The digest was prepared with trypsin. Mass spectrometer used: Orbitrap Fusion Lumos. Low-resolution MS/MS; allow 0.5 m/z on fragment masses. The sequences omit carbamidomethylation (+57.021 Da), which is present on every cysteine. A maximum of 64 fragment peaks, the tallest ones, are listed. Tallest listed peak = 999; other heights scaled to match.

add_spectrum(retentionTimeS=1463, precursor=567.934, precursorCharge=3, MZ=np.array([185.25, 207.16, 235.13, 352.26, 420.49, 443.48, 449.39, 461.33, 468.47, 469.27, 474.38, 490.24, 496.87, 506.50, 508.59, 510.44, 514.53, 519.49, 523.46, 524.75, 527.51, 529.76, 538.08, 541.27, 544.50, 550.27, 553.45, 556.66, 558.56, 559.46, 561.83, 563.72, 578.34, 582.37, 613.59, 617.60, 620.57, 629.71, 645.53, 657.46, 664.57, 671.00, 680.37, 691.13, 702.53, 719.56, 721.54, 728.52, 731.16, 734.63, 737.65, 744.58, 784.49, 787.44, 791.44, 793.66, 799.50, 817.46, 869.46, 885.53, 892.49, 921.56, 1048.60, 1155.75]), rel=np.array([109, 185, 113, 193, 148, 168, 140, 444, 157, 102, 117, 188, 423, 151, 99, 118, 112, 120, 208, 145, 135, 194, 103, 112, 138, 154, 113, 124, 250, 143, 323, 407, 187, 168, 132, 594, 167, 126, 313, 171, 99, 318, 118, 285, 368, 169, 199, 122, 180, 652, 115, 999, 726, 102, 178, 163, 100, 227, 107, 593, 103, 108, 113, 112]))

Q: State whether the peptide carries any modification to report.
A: Yes, the following: oxidation on M4.

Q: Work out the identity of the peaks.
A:
mz,ion
734.63,y13 2+
617.60,y11 2+
885.53,y8
461.33,y12 3+
561.83,precursor-H2O 3+
691.13,y12 2+
817.46,b7
490.24,y13 3+
207.16,a2
443.48,y8 2+
524.75,y9 2+
544.50,y14 3+
474.38,y4
1048.60,y9
235.13,b2

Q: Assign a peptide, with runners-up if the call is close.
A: AYSM[+15.9949]ANYPGEKGELR
Confidence in the match: 99%

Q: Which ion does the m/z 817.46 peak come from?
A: m/z 817.46 is due to b7, that is, the first 7 residues (AYSMANY), charge 1+.